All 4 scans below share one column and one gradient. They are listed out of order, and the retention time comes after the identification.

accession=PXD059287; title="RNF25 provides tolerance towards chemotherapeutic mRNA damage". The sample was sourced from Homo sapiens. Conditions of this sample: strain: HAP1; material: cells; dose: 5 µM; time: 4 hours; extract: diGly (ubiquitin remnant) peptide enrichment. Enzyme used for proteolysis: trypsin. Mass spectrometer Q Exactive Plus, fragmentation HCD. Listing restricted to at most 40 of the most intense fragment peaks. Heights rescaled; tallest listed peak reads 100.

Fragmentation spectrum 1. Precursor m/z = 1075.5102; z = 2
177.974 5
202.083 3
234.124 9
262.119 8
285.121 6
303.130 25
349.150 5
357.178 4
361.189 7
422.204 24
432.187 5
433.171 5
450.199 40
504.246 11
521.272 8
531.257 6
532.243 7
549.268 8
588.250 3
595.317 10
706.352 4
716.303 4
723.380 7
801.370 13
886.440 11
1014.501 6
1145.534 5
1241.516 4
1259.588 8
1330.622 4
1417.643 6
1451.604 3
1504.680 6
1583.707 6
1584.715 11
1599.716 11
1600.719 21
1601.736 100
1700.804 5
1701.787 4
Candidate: TSNFVPSSANMQYQGQQMK[Label:2H(4)]
Estimated confidence: 90%
Assignments: [(202.083, "internal SN"), (234.124, "internal NF-CO"), (262.119, "internal NF"), (285.121, "b(3)-H2O"), (303.130, "b(3)"), (349.150, "internal SNF"), (361.189, "internal NFV"), (422.204, "a(4)"), (432.187, "b(4)-H2O"), (433.171, "b(4)-NH3"), (450.199, "b(4)"), (521.272, "y(4)-NH3"), (531.257, "b(5)-H2O"), (532.243, "b(5)-NH3"), (549.268, "b(5)"), (595.317, "y(5)"), (706.352, "y(6)-NH3"), (723.380, "y(6)"), (801.370, "y(14)^2"), (886.440, "y(7)"), (1014.501, "y(8)"), (1145.534, "y(9)"), (1259.588, "y(10)"), (1330.622, "y(11)"), (1417.643, "y(12)"), (1504.680, "y(13)"), (1583.707, "y(14)-H2O"), (1584.715, "y(14)-NH3"), (1601.736, "y(14)"), (1700.804, "y(15)")]
tR = 46.1 min

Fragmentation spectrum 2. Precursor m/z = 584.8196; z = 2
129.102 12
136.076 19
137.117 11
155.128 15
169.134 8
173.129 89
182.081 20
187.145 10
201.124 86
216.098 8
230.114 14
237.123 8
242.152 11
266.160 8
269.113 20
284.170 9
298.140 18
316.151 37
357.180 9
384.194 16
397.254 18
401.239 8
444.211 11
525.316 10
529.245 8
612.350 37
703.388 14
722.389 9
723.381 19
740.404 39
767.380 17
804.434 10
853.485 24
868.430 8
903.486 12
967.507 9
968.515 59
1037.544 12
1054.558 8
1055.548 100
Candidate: ISDIQSQLEK[Label:13C(6)15N(2)]
Estimated confidence: 99%
Assignments: [(137.117, "y(1)-H2O"), (155.128, "y(1)"), (173.129, "a(2)"), (201.124, "b(2)"), (216.098, "internal QS"), (242.152, "internal IQ"), (266.160, "y(2)-H2O"), (284.170, "y(2)"), (298.140, "b(3)-H2O"), (316.151, "b(3)"), (357.180, "internal DIQ"), (397.254, "y(3)"), (444.211, "internal SDIQ"), (525.316, "y(4)"), (612.350, "y(5)"), (722.389, "y(6)-H2O"), (723.381, "y(6)-NH3"), (740.404, "y(6)"), (853.485, "y(7)"), (968.515, "y(8)"), (1037.544, "y(9)-H2O"), (1055.548, "y(9)")]
tR = 37.5 min

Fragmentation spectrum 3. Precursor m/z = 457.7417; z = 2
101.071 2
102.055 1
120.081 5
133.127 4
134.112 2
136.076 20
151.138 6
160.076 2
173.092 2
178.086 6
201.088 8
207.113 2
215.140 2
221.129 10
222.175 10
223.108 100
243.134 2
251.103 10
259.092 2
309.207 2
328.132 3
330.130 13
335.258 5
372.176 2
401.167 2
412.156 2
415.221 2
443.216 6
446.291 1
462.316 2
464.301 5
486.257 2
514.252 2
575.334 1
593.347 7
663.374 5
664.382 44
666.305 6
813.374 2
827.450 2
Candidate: SYAEELAK[Label:2H(4)]
Estimated confidence: 99%
Assignments: [(102.055, "imm E"), (133.127, "y(1)-H2O"), (134.112, "y(1)-NH3"), (136.076, "imm Y"), (151.138, "y(1)"), (173.092, "internal AE-CO"), (201.088, "internal AE"), (215.140, "internal EL-CO"), (222.175, "y(2)"), (223.108, "a(2)"), (243.134, "internal EL"), (251.103, "b(2)"), (259.092, "internal EE"), (330.130, "internal AEE"), (335.258, "y(3)"), (372.176, "internal EEL"), (443.216, "internal AEEL"), (446.291, "y(4)-H2O"), (464.301, "y(4)"), (575.334, "y(5)-H2O"), (593.347, "y(5)"), (664.382, "y(6)"), (827.450, "y(7)")]
tR = 30.3 min

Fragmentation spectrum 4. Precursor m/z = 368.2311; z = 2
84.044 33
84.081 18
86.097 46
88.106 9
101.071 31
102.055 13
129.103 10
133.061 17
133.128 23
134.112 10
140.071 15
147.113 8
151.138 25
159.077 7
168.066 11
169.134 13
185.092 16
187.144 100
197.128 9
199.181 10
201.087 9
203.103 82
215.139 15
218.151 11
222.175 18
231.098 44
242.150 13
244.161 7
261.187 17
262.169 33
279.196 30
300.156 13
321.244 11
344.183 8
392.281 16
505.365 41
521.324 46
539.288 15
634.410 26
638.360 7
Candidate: TLAEVAK[Label:2H(4)]
Estimated confidence: 98%
Assignments: [(84.044, "imm E-H2O"), (86.097, "imm L/I"), (102.055, "imm E"), (133.128, "y(1)-H2O"), (134.112, "y(1)-NH3"), (151.138, "y(1)"), (187.144, "a(2)"), (197.128, "b(2)-H2O"), (215.139, "b(2)"), (222.175, "y(2)"), (300.156, "internal AEV"), (321.244, "y(3)"), (521.324, "y(5)"), (634.410, "y(6)")]
tR = 23.8 min